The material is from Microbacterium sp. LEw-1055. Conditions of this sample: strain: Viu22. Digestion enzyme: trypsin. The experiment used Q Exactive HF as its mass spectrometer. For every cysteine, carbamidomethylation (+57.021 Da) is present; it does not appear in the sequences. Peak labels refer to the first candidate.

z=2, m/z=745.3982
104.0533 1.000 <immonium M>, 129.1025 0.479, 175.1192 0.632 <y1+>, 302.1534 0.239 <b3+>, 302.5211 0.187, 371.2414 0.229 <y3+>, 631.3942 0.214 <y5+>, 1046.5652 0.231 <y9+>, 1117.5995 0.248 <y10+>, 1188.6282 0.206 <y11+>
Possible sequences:
1) LGMAAGDDKFLPVR, fairly confident
Formula: C66H108N18O19S; Intensity explained: 82%; Observed mass: 1488.782 Da; Order not fixed by the main ion series: L1-M3, G6-K9, F10-L11, P12-V13